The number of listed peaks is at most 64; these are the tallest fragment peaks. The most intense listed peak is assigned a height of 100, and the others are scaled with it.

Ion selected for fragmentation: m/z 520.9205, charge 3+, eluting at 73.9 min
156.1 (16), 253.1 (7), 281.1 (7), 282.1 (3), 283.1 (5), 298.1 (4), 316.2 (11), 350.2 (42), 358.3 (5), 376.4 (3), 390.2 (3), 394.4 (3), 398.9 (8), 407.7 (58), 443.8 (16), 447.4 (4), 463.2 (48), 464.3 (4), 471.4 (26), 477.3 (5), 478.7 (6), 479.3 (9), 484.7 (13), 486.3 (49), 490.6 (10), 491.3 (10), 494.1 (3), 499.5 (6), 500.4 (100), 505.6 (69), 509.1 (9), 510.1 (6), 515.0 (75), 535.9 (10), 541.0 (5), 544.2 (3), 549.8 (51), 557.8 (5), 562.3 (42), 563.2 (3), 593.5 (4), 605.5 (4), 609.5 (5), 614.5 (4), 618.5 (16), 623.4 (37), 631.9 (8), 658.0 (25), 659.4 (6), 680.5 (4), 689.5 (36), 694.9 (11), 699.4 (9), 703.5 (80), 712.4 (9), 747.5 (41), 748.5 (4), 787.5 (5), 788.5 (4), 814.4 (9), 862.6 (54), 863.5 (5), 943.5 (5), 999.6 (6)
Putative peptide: [+229.1629]-QIFEDHVFC[+57.0215]H, 0.99
Modified residues: a TMT 6/10/11-plex tag on the N-terminus and carbamidomethylation on C9
Chemical formula: C68[13C]4H102N17[15N]O19S
Theoretical neutral mass: 1559.7394 Da
Precursor mass error: +0.2 ppm
Share of listed intensity explained: 66%
Bond coverage: 9 of 9
Species: Homo sapiens
Observed mass: 1559.740 Da
Termini: one end was not made by the enzyme
Residues the ladder does not order: none
What each peak is: 156.1 [y1], 316.2 [y2], 463.2 [y3], 562.3 [y4], 699.4 [y5], 350.2 [y5++], 814.4 [y6], 407.7 [y6++], 943.5 [y7], 358.3 [b1], 471.4 [b2], 618.5 [b3], 747.5 [b4], 862.6 [b5], 999.6 [b6], 500.4 [b6++], 549.8 [b7++], 623.4 [b8++], 703.5 [b9++], 298.1 [y2-H2O], 544.2 [y4-H2O], 491.3 [b6-H2O++], 515.0 [precursor-H2O+++], 464.3 [y3 iso1], 563.2 [y4 iso1], 748.5 [b4 iso1], 863.5 [b5 iso1]

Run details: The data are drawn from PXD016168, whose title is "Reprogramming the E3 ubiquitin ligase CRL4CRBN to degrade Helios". This one is from Homo sapiens. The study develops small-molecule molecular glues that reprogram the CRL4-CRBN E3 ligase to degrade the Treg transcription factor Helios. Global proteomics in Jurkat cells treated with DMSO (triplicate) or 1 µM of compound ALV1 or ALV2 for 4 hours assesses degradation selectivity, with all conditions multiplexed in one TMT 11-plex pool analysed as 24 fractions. Sample conditions: run type: fraction series; strain: Jurkat; material: cells; health: T-cell acute lymphoblastic leukemia cell line; time: 4 hours; tmt channels: vehicle (DMSO) x3, ALV1 1 µM, ALV2 1 µM; fraction: 16. Digestion of the proteins employed trypsin. The mass spectrometer used was Orbitrap Fusion Lumos, with CID as the fragmentation method. Fragment masses are of low resolution, good to about 0.5 m/z.